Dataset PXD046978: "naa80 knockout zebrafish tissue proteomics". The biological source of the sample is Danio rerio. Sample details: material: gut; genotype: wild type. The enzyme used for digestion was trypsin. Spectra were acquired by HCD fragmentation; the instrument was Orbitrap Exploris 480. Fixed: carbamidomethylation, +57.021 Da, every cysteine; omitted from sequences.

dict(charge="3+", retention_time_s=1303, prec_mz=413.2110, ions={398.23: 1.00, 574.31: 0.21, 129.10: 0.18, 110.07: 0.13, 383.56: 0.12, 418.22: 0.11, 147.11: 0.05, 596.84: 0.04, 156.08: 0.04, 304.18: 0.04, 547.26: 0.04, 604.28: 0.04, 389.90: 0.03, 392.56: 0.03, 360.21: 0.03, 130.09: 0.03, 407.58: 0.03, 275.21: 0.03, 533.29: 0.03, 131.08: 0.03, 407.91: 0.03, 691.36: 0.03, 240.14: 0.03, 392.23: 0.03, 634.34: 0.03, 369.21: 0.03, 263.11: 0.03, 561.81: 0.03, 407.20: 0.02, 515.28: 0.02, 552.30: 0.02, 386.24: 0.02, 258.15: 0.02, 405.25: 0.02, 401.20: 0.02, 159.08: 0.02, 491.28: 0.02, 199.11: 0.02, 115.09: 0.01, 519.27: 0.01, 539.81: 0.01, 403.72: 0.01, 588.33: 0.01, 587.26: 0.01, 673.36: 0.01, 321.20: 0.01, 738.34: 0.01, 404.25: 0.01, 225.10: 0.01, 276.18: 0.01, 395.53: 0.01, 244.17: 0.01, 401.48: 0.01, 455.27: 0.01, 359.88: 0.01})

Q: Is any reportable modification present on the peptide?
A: No modification to report.

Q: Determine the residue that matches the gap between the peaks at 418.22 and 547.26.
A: The interval measures 129.04 and matches glutamate (E), residue mass 129.04.

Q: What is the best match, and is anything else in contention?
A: RFNEGTEEKK
Estimated confidence: 99%

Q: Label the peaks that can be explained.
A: y1 at 147.11; y2 at 275.21; y3 at 404.25; y4 at 533.29; y5 at 634.34; y6 at 691.36; b2 at 304.18; b3 at 418.22; b4 at 547.26; b5 at 604.28; y1-H2O at 129.10; y1-NH3 at 130.09; y3-H2O at 386.24; y4-H2O at 515.28; y4-H2O++ at 258.15; y6-H2O at 673.36; b5-NH3 at 587.26; a2 at 276.18; a4 at 519.27; precursor-H2O+++ at 407.20

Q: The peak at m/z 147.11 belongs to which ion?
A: It is y1 at m/z 147.11: the last residue (K), charge 1+.

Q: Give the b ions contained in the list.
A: b2, b3, b4 and b5.

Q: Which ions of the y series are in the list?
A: y1, y2, y3, y4, y5 and y6.

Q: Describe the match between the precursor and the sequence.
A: Error in ppm: +1.1 (calculated m/z 413.2106).